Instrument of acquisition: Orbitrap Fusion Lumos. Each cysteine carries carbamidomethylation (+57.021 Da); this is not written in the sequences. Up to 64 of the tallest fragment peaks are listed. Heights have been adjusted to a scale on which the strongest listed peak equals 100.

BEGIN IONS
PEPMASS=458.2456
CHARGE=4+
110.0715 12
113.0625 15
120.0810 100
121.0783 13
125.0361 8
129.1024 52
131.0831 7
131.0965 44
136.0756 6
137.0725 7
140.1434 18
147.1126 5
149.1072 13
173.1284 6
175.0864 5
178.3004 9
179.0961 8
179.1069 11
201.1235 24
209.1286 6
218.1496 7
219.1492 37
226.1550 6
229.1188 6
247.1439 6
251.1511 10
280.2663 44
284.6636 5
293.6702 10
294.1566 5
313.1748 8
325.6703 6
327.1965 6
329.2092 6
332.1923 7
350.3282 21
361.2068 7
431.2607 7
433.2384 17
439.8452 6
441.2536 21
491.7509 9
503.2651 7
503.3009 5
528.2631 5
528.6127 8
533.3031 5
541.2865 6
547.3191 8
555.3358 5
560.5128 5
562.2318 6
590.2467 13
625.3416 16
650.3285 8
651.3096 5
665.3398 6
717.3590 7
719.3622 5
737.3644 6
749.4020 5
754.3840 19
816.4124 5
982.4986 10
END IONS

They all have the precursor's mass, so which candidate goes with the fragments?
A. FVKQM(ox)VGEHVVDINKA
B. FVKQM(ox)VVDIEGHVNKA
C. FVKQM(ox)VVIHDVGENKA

The peptide is FVKQM(ox)VVDIEGHVNKA (B).

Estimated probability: 99%
Fragment matches:
| m/z | ion |
|---|---|
| 218.1496 | y2 |
| 332.1923 | y3 |
| 431.2607 | y4 |
| 284.6636 | y5²⁺ |
| 625.3416 | y6 |
| 313.1748 | y6²⁺ |
| 754.3840 | y7 |
| 982.4986 | y9 |
| 491.7509 | y9²⁺ |
| 541.2865 | y10²⁺ |
| 528.6127 | y14³⁺ |
| 247.1439 | b2 |
| 503.3009 | b4 |
| 650.3285 | b5 |
| 325.6703 | b5²⁺ |
| 749.4020 | b6 |
| 201.1235 | y2-NH3 |
| 737.3644 | y7-NH3 |
| 719.3622 | y13-H2O²⁺ |
| 219.1492 | a2 |
| 229.1188 | int. DI |
| 294.1566 | int. GHV |
| 503.2651 | int. VKQM(ox) |
| 110.0715 | immonium H |
| 120.0810 | immonium F |